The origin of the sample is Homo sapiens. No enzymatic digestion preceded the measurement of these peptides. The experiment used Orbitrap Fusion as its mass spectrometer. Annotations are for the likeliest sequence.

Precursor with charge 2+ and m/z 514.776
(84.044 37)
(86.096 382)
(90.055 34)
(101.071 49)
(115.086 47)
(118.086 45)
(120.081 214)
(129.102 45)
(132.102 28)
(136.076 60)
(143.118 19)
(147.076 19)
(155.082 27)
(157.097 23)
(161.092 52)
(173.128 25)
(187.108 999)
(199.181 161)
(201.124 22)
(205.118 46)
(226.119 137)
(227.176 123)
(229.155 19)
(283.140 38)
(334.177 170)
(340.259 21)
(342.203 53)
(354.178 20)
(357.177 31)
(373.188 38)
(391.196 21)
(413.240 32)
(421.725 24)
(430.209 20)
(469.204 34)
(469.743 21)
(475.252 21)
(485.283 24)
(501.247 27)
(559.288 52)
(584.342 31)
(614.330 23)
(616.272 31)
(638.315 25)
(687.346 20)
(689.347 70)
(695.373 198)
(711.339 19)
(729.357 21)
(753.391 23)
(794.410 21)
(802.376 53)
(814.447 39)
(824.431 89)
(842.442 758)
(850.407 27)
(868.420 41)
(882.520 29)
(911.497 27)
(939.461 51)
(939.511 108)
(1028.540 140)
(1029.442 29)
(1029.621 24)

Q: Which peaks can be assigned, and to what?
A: y1 = 90.055 | y2 = 187.108 | y3 = 334.177 | y5 = 559.288 | y7 = 687.346 | y8 = 802.376 | b2 = 227.176 | b3 = 342.203 | b4 = 413.240 | b7 = 695.373 | b8 = 842.442 | b8-H2O = 824.431 | a2 = 199.181 | a8 = 814.447 | prec = 1028.540 | int(GP) = 155.082 | int(PQ) = 226.119 | int(GPQ) = 283.140 | int(AGPQ) = 354.178 | int(LDAG) = 357.177 | int(PQF) = 373.188 | int(GPQF) = 430.209 | imm(Q-NH3) = 84.044 | imm(L/I) = 86.096 | imm(Q) = 101.071 | imm(F) = 120.081

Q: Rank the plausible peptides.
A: LLDAGPQFPA
Probability correct: 0.99
Competing matches: none in contention